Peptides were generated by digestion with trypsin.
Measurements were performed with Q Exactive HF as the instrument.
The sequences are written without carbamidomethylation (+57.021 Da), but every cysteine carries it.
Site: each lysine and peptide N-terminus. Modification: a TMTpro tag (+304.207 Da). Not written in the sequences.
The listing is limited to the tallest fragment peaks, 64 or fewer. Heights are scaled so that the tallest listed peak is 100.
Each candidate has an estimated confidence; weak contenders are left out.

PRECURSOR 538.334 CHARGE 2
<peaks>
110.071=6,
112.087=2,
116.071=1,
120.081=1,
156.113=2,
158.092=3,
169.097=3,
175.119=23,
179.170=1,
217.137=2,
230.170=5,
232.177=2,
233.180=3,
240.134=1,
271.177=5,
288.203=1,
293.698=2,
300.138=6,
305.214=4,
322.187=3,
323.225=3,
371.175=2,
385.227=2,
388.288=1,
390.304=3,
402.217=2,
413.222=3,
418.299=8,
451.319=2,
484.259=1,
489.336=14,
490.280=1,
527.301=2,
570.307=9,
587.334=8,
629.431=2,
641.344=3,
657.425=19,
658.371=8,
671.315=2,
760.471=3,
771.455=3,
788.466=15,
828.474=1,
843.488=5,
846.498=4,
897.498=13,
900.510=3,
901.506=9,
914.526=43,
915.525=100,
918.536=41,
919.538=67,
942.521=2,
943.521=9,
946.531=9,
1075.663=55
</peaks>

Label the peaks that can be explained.
y1 175.119
y2 288.203
y4 490.280
y5 587.334
y6 658.371
b1 418.299
b2 489.336
b4 657.425
b5 788.466
y1-NH3 158.092
y2-NH3 271.177
y3-NH3 402.217
y5-NH3 570.307
y6-NH3 641.344
a1 390.304
a4 629.431
a5 760.471
precursor 1075.663
int APA 240.134
int PAM 300.138
int APAM 371.175
int PAMI 413.222
immonium R-NH3 112.087
tag ion 305.214

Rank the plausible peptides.
1. LAPAMIR (0.90)
2. IAPAMLR (0.10)

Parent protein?
Diacylglycerol kinase iota (Dgki, F1MAB7), residues 681 to 687 (not unique: other genes encoding it, 2).